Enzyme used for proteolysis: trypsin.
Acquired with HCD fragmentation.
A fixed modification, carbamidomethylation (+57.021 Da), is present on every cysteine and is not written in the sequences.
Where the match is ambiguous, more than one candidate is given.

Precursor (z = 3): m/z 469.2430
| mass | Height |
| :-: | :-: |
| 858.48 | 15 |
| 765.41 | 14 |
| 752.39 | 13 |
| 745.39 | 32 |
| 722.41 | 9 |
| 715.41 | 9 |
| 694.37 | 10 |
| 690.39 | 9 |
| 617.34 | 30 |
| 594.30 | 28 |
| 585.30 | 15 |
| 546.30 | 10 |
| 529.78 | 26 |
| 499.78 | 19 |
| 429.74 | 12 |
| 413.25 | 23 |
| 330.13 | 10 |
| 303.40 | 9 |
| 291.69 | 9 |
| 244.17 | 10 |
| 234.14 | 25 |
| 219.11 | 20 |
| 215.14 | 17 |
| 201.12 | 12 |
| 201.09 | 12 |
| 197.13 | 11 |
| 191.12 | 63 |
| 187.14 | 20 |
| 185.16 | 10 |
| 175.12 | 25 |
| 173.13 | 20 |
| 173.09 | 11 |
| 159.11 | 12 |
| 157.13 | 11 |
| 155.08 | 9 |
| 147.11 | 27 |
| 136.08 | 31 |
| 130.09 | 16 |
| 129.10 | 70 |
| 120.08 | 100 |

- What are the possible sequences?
  AFEAEIQANKER (0.99)

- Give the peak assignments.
  120.08 -> immonium F | 173.09 -> int(EA-28) | 175.12 -> y_1 | 191.12 -> a_2 | 201.09 -> int(EA) | 219.11 -> b_2 | 330.13 -> int(EAE) | 429.74 -> y_7(2+) | 529.78 -> y_9(2+) | 546.30 -> y_4 | 585.30 -> y_10-18(2+) | 594.30 -> y_10(2+) | 617.34 -> y_5 | 745.39 -> y_6 | 858.48 -> y_7

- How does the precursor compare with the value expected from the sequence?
  Since the calculated m/z is 469.2405, the error works out to +5.3 ppm.

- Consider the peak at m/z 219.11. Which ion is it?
  m/z 219.11 represents b_2, namely the first 2 residues (AF), charge 1+.